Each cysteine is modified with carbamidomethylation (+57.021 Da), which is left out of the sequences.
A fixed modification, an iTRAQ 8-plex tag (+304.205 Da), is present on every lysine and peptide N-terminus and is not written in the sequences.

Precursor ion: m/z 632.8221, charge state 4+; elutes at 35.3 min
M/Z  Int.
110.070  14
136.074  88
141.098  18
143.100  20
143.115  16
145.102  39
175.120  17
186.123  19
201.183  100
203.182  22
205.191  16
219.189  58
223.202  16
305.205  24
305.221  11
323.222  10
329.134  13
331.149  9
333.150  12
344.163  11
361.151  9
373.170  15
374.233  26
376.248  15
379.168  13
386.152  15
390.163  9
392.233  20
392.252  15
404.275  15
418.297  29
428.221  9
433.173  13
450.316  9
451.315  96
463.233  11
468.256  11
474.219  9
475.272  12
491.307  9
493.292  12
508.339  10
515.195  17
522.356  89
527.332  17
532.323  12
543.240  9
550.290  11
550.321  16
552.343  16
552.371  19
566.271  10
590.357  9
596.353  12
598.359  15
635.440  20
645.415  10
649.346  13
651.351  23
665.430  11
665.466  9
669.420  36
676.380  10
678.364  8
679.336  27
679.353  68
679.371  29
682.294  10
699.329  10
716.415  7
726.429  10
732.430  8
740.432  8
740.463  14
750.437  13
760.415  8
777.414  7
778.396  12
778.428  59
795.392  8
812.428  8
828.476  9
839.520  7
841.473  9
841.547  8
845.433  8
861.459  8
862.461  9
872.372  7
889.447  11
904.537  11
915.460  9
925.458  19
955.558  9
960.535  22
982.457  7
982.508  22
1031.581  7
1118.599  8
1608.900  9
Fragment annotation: y1 = 451.315, y2 = 522.356, y3 = 669.420, y4 = 740.463, y6 = 955.558, y7 = 1118.599, b1 = 392.252, b2 = 493.292, b3 = 550.321, b4 = 679.353, b5 = 778.428, b6 = 925.458, y9-NH3²⁺ = 651.351, b5-H2O = 760.415, b6-CH4SO = 861.459, internal GIDS = 373.170, internal GEVM[+15.9949] = 433.173, immonium Y = 136.074, b6-CH4SO+i = 862.461
Candidate: STGEVM[+15.9949]GIDSLYNTAFAK
ID confidence: 0.99
Monoisotopic mass: 2527.3090 Da
Mass error: -19.6 ppm
Share of listed intensity explained: 33%
Bond coverage: 12 of 17
Precursor neutral mass: 2527.259 Da

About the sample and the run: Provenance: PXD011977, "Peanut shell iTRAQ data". The sample was sourced from Arachis hypogaea. Experimental condition: run type: fraction series; material: shell; extract: high-pH reversed-phase peptide fraction; itraq channels: mixed treatment conditions. Enzyme used for proteolysis: trypsin. Note that the instrument was TripleTOF 5600.